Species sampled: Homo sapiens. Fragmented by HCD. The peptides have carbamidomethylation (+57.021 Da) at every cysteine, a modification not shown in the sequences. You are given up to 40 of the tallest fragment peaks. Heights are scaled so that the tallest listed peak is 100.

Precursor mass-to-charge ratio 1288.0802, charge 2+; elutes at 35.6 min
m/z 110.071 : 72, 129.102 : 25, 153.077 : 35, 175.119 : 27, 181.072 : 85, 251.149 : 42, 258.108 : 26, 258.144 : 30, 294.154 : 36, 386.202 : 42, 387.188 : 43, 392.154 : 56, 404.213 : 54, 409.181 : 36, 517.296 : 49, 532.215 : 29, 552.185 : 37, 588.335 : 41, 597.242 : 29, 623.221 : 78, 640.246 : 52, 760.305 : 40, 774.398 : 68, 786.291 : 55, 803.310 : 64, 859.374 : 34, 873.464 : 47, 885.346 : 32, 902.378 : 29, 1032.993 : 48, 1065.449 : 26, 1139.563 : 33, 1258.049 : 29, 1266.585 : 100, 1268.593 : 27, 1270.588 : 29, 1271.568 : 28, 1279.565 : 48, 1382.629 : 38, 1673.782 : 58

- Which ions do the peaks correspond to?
  y3 +QEK 404.21, y4 +I 517.30, y5 +A 588.34, y7 +GE 774.40, y8 +V 873.46, y10 +HE 1139.56, y11 +E 1268.59, y12 +N 1382.63, y14 +YQ 1673.78, b1 +[+43.0058]-H 181.07, b2 +I 294.15, b3 +D 409.18, b5 +CA 640.25, b6 +Y 803.31, b7 +V 902.38, b8 +Y 1065.45, y1-H2O 129.10, y2-H2O 258.14, y3-H2O 386.20, y3-NH3 387.19, a1 153.08, precursor-NH3 2+ 1279.57, internal-QE 258.11, imm(H) 110.07

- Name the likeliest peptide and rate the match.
  #1 [+43.0058]-HIDCAYVYQNEHEVGEAIQEK - 0.99

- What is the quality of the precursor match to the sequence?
  The calculated m/z is 1288.0795, so the error is +0.5 ppm.

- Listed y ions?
  y3, y4, y5, y7, y8, y10, y11, y12 and y14.

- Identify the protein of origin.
  Aldo-keto reductase family 1 member B10 (AKR1B10, O60218), residues 42 to 62.